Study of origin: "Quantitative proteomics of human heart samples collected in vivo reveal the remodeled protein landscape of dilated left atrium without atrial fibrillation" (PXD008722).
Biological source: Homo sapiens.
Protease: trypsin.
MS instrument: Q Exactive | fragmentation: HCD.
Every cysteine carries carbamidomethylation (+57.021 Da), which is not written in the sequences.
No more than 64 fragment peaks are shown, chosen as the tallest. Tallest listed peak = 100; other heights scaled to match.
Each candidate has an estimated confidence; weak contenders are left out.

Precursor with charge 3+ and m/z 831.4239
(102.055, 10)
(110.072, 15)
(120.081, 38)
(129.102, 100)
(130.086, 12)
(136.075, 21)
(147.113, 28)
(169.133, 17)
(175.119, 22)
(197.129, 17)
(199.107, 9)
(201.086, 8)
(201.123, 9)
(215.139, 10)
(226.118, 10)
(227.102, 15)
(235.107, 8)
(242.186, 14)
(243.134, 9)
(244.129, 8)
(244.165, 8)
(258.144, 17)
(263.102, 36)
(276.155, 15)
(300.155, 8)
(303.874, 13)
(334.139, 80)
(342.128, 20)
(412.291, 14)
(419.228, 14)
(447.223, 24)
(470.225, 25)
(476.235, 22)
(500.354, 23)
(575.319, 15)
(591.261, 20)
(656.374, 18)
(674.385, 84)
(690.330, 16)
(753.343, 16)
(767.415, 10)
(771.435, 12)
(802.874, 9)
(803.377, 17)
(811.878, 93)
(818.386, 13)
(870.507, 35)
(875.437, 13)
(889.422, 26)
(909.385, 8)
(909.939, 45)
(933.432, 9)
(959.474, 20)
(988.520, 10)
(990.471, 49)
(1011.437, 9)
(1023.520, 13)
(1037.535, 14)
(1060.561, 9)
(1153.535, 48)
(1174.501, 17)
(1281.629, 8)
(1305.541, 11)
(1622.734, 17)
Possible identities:
1) FN[Deamidated]ALKVPVPEDKYTAQVDAEEK (0.98)
Modifications: deamidation on N2
Elemental formula: C112H174N26O38
Share of listed intensity explained: 81%
Protein match: ATP synthase peripheral stalk subunit d, mitochondrial (ATP5PD, O75947)
Residues: 74-95
Residues whose order the peaks leave open: F1-N2, P9-D11, A19-E20
Interpreted peaks:
129.102	y1-H2O
811.878	y14²⁺
674.385	b6
334.139	b3
990.471	y9
1153.535	y10
909.939	y16²⁺
120.081	F immonium
263.102	b2
870.507	b8
147.113	y1
889.422	y8
470.225	internal PEDK
447.223	b4
476.235	y4
136.075	Y immonium
591.261	y5
342.128	internal PED
959.474	y17²⁺
656.374	b6-H2O
258.144	y2-H2O
169.133	internal VP-CO
197.129	internal VP
803.377	y14-H2O²⁺ 13C
690.330	y6
227.102	internal PE
276.155	y2
575.319	b5
419.228	a4
412.291	internal ALKV
242.186	internal LK
818.386	y7
1023.520	y18²⁺
771.435	b7
130.086	y1-NH3
102.055	E immonium
199.107	internal PE-CO
802.874	y14-H2O²⁺
244.129	internal DK
1281.629	y11
300.155	internal N[Deamidated]AL
201.086	internal AE
235.107	a2